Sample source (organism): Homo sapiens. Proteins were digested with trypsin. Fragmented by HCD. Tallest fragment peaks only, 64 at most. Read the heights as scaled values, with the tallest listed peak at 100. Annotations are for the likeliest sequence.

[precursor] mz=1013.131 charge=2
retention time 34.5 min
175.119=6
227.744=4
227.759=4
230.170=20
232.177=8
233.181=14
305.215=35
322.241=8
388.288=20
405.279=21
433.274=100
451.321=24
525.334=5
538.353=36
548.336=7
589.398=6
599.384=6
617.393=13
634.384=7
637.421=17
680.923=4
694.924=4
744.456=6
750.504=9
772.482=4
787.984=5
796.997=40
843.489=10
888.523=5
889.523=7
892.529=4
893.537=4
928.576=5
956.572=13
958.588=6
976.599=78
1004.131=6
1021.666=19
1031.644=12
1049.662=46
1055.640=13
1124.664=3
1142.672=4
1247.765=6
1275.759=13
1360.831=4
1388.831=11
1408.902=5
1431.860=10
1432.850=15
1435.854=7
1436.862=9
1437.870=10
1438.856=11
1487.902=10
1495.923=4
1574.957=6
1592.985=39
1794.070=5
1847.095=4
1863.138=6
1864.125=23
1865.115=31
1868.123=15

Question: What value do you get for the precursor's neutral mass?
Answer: Multiplying (m/z − 1.00728) by 2 gives a neutral mass of 2024.247 Da.

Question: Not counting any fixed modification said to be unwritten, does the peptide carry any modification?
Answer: Yes, the peptide is modified: a TMTpro tag on the N-terminus, a TMTpro tag on K4 and a TMTpro tag on K10.

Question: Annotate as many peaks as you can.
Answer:
| m/z | ion |
|---|---|
| 451.321 | y1 |
| 538.353 | y2 |
| 637.421 | y3 |
| 750.504 | y4 |
| 976.599 | y6 |
| 1408.902 | y7 |
| 1495.923 | y8 |
| 1592.985 | y9 |
| 796.997 | y9 2+ |
| 433.274 | b1 |
| 1049.662 | b4 |
| 1275.759 | b6 |
| 1388.831 | b7 |
| 694.924 | b7 2+ |
| 1487.902 | b8 |
| 744.456 | b8 2+ |
| 1574.957 | b9 |
| 958.588 | y6-H2O |
| 1031.644 | b4-H2O |
| 405.279 | a1 |
| 1021.666 | a4 |
| 1247.765 | a6 |
| 1004.131 | parent-H2O 2+ |
| 599.384 | internal PSK[+304.2071]-H2O |
| 617.393 | internal PSK[+304.2071] |
| 843.489 | internal PSK[+304.2071]PE |
| 956.572 | internal PSK[+304.2071]PEI |
| 305.215 | cleaved tag |

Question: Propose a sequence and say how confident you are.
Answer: [+304.2071]-QPSK[+304.2071]PEIVSK[+304.2071] - 99%